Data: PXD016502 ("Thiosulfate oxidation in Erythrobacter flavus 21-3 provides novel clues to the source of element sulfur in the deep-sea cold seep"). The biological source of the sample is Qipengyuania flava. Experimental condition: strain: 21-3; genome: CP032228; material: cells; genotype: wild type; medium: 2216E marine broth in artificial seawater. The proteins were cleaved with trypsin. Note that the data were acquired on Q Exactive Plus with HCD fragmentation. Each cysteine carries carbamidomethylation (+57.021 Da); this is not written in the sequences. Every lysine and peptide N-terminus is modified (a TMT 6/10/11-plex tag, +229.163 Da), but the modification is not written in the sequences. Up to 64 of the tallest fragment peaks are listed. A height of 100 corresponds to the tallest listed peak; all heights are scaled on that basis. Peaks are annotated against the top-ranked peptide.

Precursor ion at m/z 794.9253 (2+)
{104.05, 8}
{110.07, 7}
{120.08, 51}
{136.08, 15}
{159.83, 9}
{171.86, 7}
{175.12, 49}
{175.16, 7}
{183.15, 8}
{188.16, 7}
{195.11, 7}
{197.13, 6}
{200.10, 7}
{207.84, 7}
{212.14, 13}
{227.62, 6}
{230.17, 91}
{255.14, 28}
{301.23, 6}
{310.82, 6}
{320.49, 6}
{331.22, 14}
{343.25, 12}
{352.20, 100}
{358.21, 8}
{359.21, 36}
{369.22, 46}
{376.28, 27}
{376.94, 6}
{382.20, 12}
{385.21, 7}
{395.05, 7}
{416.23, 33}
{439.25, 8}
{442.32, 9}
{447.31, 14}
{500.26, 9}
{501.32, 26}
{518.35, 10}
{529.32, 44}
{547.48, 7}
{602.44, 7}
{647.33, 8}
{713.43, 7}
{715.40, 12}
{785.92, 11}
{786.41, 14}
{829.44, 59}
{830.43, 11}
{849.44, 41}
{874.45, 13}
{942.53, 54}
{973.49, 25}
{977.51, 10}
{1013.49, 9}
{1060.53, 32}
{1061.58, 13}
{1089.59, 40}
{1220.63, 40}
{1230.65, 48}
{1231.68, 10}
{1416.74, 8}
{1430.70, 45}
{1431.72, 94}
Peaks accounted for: y1 +R (175.12), y3 +PP (369.22), y4 +M (500.26), y5 +F (647.33), y7 +NL (874.45), y8 +W (1060.53), y10 +GI (1230.65), b1 +E (359.21), b2 +G (416.23), b3 +I (529.32), b4 +W (715.40), b5 +N (829.44), b6 +L (942.53), b7 +F (1089.59), b8 +M (1220.63), y2-NH3 (255.14), y3-NH3 (352.20), a1 (331.22), a3 (501.32), precursor-H2O++ (785.92), precursor-NH3++ (786.41), int(PP) (195.11), Imm-M (104.05), Imm-F (120.08), whole tag (230.17)
Leading candidate: EGIWNLFMPPR
Confidence: 99%
Precursor error: -4.7 ppm
Matched intensity: 62%
Bond coverage: 9 of 10
Order not fixed by the main ion series: none